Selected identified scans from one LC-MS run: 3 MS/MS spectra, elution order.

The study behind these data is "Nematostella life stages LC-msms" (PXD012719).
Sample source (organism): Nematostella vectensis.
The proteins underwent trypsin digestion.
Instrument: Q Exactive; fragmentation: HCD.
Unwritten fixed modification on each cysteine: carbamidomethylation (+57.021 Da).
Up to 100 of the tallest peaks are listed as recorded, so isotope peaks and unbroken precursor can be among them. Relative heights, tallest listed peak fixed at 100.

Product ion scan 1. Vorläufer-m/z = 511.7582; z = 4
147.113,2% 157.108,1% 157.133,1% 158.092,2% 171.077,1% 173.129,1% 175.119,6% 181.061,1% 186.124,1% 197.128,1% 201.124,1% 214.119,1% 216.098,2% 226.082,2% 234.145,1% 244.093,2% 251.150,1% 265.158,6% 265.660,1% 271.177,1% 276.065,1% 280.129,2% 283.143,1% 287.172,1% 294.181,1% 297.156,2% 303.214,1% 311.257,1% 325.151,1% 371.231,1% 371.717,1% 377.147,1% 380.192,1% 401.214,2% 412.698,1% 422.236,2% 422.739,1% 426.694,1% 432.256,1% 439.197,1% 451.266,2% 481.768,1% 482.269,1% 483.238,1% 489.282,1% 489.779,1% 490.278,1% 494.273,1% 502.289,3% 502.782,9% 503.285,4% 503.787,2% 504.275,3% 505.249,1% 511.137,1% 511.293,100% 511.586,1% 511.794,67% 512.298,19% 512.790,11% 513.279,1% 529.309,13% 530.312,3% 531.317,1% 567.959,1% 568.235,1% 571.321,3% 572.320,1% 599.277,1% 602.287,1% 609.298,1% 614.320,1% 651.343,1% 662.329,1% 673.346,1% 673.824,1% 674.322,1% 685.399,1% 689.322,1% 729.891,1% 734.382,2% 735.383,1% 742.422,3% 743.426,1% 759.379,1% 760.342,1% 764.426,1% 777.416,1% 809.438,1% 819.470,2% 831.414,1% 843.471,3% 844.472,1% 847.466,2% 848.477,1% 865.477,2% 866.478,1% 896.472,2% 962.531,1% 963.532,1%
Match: ENVNELKDCVTGGVPERK [firm, 99%]
Interpreted peaks: y(4) = 529.309, y(4)²⁺ = 265.158, y(4) isotope = 530.312, y(7) = 742.422, y(8) = 843.471, b(2)-H2O = 226.082, b(2) = 244.093, y(8)²⁺ = 422.236, y(1) = 147.113, a(2) = 216.098, y(7) isotope = 743.426, y(8) isotope = 844.472, y(4)²⁺ isotope = 265.660, y(11)²⁺ = 609.298, y(3) = 432.256, y(6) = 685.399, y(7)²⁺ = 371.717, b(3)-H2O = 325.151, int GGV = 214.119, int ELK = 371.231, y(12)²⁺ = 673.346, y(8)²⁺ isotope = 422.739, int VPER = 482.269, y(2) = 303.214, y(13)²⁺ = 729.891, y(15)³⁺ = 567.959, b(4)-H2O = 439.197, y(4) 2nd isotope = 531.317, b(5)-H2O = 568.235

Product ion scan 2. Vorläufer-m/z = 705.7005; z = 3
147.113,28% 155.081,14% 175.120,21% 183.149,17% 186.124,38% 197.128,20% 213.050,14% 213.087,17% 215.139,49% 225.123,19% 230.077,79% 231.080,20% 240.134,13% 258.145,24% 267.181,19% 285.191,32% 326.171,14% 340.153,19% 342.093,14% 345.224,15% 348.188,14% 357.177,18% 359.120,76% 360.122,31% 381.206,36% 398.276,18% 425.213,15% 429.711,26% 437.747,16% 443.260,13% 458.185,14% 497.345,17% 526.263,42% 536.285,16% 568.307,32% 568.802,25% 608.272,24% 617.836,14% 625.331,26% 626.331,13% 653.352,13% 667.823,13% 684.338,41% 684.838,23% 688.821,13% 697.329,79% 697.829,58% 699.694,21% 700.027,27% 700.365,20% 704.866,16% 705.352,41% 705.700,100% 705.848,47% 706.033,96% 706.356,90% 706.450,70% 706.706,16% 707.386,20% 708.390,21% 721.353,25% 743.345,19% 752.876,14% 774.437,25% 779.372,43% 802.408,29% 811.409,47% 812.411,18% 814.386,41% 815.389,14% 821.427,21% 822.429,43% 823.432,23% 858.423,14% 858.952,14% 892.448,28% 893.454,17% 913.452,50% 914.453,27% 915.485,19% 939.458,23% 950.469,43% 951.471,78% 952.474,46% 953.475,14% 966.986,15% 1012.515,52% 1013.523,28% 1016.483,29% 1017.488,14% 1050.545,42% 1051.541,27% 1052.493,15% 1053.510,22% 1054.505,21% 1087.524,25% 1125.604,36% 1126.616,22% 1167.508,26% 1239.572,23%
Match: KGEKDPLFLAGTHIMEGSGK [firm, 98%]
Interpreted peaks: precursor³⁺ = 705.700, precursor³⁺ isotope = 706.033, b(2) = 186.124, y(10) = 1016.483, y(17)-NH3²⁺ = 892.448, y(1) = 147.113, precursor-H2O³⁺ isotope = 700.027, y(8)²⁺ = 429.711, y(11) = 1087.524, y(7) = 721.353, y(6) = 608.272, precursor-H2O³⁺ = 699.694, precursor-H2O³⁺ 2nd isotope = 700.365, b(8) = 915.485, y(4) = 348.188, y(10) isotope = 1017.488, b(4) = 443.260

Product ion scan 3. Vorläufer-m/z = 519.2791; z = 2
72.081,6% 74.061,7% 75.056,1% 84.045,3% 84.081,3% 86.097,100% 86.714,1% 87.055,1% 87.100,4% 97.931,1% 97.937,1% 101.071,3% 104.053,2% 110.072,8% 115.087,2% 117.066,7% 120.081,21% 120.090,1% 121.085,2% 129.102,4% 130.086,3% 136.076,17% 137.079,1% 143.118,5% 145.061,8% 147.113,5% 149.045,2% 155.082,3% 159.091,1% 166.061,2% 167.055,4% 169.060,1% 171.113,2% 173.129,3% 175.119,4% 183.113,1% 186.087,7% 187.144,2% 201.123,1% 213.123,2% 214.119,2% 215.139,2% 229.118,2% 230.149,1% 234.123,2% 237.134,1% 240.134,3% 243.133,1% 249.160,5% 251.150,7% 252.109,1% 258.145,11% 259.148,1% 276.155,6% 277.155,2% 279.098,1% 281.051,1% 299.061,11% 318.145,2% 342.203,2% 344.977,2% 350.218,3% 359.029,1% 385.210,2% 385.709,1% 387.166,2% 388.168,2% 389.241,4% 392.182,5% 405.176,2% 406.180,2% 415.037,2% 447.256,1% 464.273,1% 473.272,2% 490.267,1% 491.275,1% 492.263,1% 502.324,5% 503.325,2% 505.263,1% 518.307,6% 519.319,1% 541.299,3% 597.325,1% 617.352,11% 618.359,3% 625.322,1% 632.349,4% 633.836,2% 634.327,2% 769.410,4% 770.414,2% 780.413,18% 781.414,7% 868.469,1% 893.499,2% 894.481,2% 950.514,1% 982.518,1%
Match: SGLYDLLEK [firm, 99%]
Interpreted peaks: L/I immonium = 86.097, y(6) = 780.413, Y immonium = 136.076, y(5) = 617.352, b(3) = 258.145, b(2) = 145.061, y(6) isotope = 781.414, a(2) = 117.066, y(2) = 276.155, int LYD = 392.182, y(4) = 502.324, int LY-CO = 249.160, int GL-CO = 143.118, y(1) = 147.113, y(1)-H2O = 129.102, L/I immonium isotope = 87.100, y(3) = 389.241, E-H2O immonium = 84.045, K-NH3 immonium = 84.081, b(3)-H2O = 240.134, y(5) isotope = 618.359, y(1)-NH3 = 130.086, y(7) = 893.499, int LY = 277.155, int GL = 171.113, int DLL = 342.203, int DL = 229.118, int LE-CO = 215.139, y(4) isotope = 503.325, Y immonium isotope = 137.079, int LYDL = 505.263, int LE = 243.133, y(7)²⁺ = 447.256, y(8) = 950.514, a(3) = 230.149, b(3) isotope = 259.148, int YD = 279.098, int DL-CO = 201.123